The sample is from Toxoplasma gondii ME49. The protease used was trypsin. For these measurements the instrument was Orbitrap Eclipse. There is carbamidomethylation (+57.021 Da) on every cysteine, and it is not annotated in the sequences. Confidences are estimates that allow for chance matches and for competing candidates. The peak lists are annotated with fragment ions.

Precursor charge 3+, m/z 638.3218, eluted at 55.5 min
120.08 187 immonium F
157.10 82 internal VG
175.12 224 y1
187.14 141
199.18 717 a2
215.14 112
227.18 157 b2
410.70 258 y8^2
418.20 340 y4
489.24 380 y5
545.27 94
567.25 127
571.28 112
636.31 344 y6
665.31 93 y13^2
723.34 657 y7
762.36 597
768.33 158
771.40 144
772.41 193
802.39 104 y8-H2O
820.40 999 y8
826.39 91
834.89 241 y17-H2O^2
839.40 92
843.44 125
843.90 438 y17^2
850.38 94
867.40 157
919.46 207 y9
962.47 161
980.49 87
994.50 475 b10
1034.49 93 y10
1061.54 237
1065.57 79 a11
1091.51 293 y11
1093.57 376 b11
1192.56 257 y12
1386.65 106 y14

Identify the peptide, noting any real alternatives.
LINSVGHTGDVPSFAGADR
How sure: 0.99
Other contenders: none close

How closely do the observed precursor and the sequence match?
From the calculated m/z, 638.3219, an error of -0.2 ppm follows.